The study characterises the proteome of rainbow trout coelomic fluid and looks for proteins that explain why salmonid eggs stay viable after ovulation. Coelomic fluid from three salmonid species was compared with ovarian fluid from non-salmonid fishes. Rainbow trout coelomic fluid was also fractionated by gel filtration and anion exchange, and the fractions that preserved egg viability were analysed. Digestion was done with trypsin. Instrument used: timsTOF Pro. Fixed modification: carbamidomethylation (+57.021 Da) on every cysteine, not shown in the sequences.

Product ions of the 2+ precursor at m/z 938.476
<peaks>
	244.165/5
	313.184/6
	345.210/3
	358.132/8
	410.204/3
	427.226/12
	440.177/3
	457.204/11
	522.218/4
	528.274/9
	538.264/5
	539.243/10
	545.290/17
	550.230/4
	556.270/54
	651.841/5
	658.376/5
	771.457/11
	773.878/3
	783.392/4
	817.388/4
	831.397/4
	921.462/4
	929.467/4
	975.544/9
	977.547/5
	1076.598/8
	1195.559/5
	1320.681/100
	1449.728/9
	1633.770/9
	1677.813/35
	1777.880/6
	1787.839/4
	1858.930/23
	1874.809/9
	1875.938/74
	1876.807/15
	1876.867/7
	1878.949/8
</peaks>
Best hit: VVNNEPM(+15.99)TGFLIEATPK, probability 99%
Modified residues: oxidation on M7; Calculated mass: 1874.9448 Da; Share of listed intensity explained: 78%; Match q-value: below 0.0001; Observed mass: 1874.937 Da; Residues the ladder does not order: P6-M7, G9-F10, E13-A14, P16-K17
Assignments:
| m/z | ion |
|---|---|
| 244.165 | y(2) |
| 345.210 | y(3) |
| 545.290 | y(5) |
| 658.376 | y(6) |
| 771.457 | y(7) |
| 975.544 | y(9) |
| 1076.598 | y(10) |
| 1320.681 | y(12) |
| 1449.728 | y(13) |
| 1677.813 | y(15) |
| 313.184 | b(3) |
| 427.226 | b(4) |
| 556.270 | b(5) |
| 528.274 | y(5)-NH3 |
| 651.841 | y(12)-H2O++ |
| 773.878 | y(14)-NH3++ |
| 410.204 | b(4)-NH3 |
| 538.264 | b(5)-H2O |
| 539.243 | b(5)-NH3 |
| 929.467 | precursor-H2O++ |
| 1875.938 | precursor |
| 358.132 | int(NNE) |
| 457.204 | int(VNNE) |
| 550.230 | int(PM(+15.99)TGF) |